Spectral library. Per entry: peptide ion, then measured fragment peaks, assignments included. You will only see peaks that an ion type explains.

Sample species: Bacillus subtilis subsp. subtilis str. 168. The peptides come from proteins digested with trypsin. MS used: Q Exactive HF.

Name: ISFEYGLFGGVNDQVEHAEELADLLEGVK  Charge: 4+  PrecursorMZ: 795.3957
102.055	4	imm(E)
120.081	100	imm(F)
129.102	13	y1-H2O
130.086	10	y1-NH3
136.076	12	imm(Y)
147.113	27	y1
159.077	6	internal AD-CO
173.129	8	a2
187.071	4	internal AD
201.123	15	b2
205.097	5	internal FG
207.113	5	internal SF-CO
235.107	4	internal SF
246.182	4	y2
262.118	6	internal FGG
277.118	8	internal FE
300.155	9	internal LAD
303.203	20	y3
330.181	6	b3-H2O
334.176	5	internal YGL
358.135	5	internal NDQ
364.150	6	internal SFE
432.245	16	y4
477.234	6	b4
545.330	17	y5
658.413	12	y6
679.309	9	b6-H2O
697.320	12	b6
712.375	5	y13++
773.441	30	y7
790.393	11	y22+++
792.393	5	b7-H2O
810.403	17	b7
826.431	4	y15++
844.477	25	y8
890.460	5	y16++
947.975	12	y17++
957.474	5	b8
957.560	6	y9
996.483	6	b9-H2O
1004.995	41	y18++
1054.528	4	y19++
1071.514	8	b10
1083.042	7	y20++
1086.603	5	y10
1103.041	4	y21-NH3++
1111.501	8	b20++
1168.048	4	b21++
1185.084	11	y22++
1261.078	4	b23++
1286.681	5	y12
Confidence: very strong